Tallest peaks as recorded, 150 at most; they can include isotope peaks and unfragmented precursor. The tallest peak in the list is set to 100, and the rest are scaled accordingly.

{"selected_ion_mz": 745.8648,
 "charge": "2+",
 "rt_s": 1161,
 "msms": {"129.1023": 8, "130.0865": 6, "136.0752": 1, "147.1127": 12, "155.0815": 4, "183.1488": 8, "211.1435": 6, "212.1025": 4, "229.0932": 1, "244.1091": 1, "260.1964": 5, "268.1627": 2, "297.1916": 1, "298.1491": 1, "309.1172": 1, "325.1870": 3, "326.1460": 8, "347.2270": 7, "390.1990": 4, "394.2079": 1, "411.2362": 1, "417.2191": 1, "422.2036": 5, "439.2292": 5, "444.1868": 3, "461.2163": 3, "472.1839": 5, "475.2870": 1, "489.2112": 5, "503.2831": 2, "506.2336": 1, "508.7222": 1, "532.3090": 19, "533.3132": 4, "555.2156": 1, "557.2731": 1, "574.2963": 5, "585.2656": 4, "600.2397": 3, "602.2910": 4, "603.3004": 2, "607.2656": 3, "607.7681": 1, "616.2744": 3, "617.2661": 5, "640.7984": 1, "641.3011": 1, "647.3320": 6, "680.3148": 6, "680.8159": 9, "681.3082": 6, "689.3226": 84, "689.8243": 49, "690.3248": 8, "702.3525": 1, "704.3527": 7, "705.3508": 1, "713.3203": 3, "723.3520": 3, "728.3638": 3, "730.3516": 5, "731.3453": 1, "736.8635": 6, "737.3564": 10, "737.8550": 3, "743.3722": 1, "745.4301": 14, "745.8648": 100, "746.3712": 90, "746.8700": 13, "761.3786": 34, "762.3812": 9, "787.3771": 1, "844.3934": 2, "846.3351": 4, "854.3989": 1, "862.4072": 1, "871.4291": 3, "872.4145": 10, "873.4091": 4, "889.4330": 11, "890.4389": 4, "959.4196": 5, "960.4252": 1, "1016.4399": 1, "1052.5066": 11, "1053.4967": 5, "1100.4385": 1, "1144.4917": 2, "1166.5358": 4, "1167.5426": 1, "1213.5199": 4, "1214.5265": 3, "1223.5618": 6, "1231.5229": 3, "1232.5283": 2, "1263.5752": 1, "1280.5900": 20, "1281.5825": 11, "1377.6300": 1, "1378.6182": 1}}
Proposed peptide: LPGGNYQGGN(+0.98)GQSIK
Confidence in the match: 99%
Elemental formula: C63H99N19O23; Monoisotopic mass: 1489.7161 Da; Precursor error: -0.7 ppm; Explained intensity: 89%; Cleavages seen: 14 of 14; Organism: Nezara viridula; Observed mass: 1489.715 Da; Residues the ladder does not order: none
Ion assignments:
* 745.8648 = prec++
* 746.3712 = prec++ isotope
* 689.3226 = y14++
* 689.8243 = y14++ isotope
* 761.3786 = y8+
* 1280.5900 = y13+
* 532.3090 = y5+
* 746.8700 = prec++ 2nd isotope
* 147.1127 = y1+
* 1281.5825 = y13+ isotope
* 889.4330 = y9+
* 1052.5066 = y10+
* 872.4145 = y9-NH3+
* 737.3564 = prec-NH3++
* 762.3812 = y8+ isotope
* 680.8159 = y14-NH3++
* 183.1488 = a2+
* 326.1460 = internal PGGN
* 690.3248 = y14++ 2nd isotope
* 129.1023 = y1-H2O+
* 347.2270 = y3+
* 704.3527 = y7+
* 647.3320 = y6+
* 1223.5618 = y12+
* 736.8635 = prec-H2O++
* 211.1435 = b2+
* 130.0865 = y1-NH3+
* 680.3148 = y14-H2O++
* 959.4196 = b10+
* 574.2963 = a6+
* 439.2292 = b5+
* 260.1964 = y2+
* 489.2112 = internal PGGNY
* 730.3516 = b7+
* 617.2661 = internal PGGNYQ
* 422.2036 = b5-NH3+
* 890.4389 = y9+ isotope
* 602.2910 = b6+
* 1166.5358 = y11+
* 212.1025 = internal PGG
* 533.3132 = y5+ isotope
* 155.0815 = internal PG
* 1213.5199 = b13-H2O+
* 585.2656 = b6-NH3+
* 871.4291 = y9-H2O+
* 1214.5265 = b13-H2O+ isotope
* 1231.5229 = b13+
* 737.8550 = prec-NH3++ isotope
* 325.1870 = b4+
* 713.3203 = b7-NH3+
* 844.3934 = b9+
* 1144.4917 = b12+
* 1232.5283 = b13+ isotope
* 268.1627 = b3+
* 641.3011 = y13++ isotope
* 1377.6300 = y14+
* 297.1916 = a4+
* 640.7984 = y13++
* 960.4252 = b10+ isotope
* 787.3771 = b8+
* 475.2870 = y4+
* 702.3525 = a7+
* 1016.4399 = b11+
* 229.0932 = internal GGN
* 411.2362 = a5+
* 1167.5426 = y11+ isotope
* 743.3722 = y8-H2O+
* 705.3508 = y7+ isotope
* 136.0752 = imm. Y

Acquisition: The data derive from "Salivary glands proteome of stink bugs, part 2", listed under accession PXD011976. Taxon: Nezara viridula. Experimental condition: material: salivary glands; sex and stage: mature female; extract: soluble protein extract, trypsin digest. Digestion was done with trypsin. Instrument | Q Exactive Plus.